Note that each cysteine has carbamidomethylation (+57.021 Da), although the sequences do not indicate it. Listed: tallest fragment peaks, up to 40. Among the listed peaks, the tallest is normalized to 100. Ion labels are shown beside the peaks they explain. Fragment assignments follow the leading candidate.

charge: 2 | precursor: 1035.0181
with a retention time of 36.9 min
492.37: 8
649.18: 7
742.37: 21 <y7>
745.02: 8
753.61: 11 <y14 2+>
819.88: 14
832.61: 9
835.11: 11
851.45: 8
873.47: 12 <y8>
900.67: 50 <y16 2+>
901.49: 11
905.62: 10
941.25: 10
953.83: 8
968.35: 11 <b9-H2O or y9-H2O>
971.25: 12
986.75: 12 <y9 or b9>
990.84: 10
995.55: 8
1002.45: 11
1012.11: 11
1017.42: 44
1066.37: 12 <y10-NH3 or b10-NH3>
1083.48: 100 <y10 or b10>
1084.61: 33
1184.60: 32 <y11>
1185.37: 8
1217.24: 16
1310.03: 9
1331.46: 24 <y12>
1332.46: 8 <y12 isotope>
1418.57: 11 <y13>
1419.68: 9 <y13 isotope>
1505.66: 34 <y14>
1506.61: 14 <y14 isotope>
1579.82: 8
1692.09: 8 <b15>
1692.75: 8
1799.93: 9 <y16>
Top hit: VAVYMSSFTPLMHNISGSK - very strong
Molecular formula: C92H145N23O27S2; Monoisotopic mass: 2068.0122 Da; Bonds covered: 8 of 18; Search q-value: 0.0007; Species: Trypanosoma brucei; Neutral mass: 2068.022 Da

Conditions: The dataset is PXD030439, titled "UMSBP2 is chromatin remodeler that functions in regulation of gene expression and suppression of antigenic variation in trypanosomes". Organism: Trypanosoma brucei. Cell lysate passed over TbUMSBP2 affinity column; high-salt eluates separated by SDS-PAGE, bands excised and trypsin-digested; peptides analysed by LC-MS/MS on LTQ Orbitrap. Conditions of this sample: material: cell lysate; treatment: affinity pull-down with TbUMSBP2 bait; extract: high-salt eluate, SDS-PAGE gel band, tryptic digest. The sample was digested using trypsin. Note that the data were acquired on LTQ Orbitrap with CID fragmentation. Fragment tolerance: 0.5 m/z.